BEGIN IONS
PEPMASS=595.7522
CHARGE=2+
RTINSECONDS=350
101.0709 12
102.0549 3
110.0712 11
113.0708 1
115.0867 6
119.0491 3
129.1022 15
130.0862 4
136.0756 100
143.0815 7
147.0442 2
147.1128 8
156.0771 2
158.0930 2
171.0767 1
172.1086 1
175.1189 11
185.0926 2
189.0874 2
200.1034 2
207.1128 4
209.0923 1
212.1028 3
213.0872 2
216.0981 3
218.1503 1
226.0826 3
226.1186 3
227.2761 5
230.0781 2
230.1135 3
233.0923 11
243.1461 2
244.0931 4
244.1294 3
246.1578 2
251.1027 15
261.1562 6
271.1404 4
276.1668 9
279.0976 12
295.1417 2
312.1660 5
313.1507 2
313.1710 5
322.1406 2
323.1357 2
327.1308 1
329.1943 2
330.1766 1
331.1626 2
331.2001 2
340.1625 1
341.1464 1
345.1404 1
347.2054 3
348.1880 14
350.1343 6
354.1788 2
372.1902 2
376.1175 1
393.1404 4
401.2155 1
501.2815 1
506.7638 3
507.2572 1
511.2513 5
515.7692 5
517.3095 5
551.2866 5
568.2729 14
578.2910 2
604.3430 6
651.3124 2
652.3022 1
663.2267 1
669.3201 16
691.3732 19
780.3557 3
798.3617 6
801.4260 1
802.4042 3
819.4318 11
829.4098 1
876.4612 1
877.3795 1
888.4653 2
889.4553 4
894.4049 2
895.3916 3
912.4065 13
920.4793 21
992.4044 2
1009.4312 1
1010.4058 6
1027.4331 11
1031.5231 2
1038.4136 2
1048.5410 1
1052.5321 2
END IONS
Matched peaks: immonium E = 102.0549; y1-H2O = 129.1022; y1-NH3 = 130.0862; immonium Y = 136.0756; y1 = 147.1128; int. NE-CO = 216.0981; int. NE-H2O = 226.0826; int. DN = 230.0781; y2-H2O = 243.1461; int. NE = 244.0931; y2-NH3 = 244.1294; a2 = 251.1027; y2 = 261.1562; b2 = 279.0976; int. TGY = 322.1406; int. NET-H2O = 327.1308; y3-H2O = 330.1766; y3-NH3 = 331.1626; int. NET = 345.1404; y3 = 348.1880; b3-NH3 = 376.1175; b3 = 393.1404; y4 = 511.2513; y5 = 568.2729; y6-H2O = 651.3124; b6-NH3 = 663.2267; y6 = 669.3201; y7-H2O = 780.3557; y7 = 798.3617; y8 = 912.4065; y9-H2O = 1009.4312; y9-NH3 = 1010.4058; y9 = 1027.4331
ID: YDNETGYSNK (almost certain)
Modifications: none
Chemical formula: C50H71N13O21
Theoretical neutral mass: 1189.4887 Da
Precursor mass error: +0.9 ppm
Share of listed intensity explained: 53%
Bond coverage: 9 of 9
Cleavage: one end was not made by the enzyme

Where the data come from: The protease used was trypsin. Ions fragmented via HCD.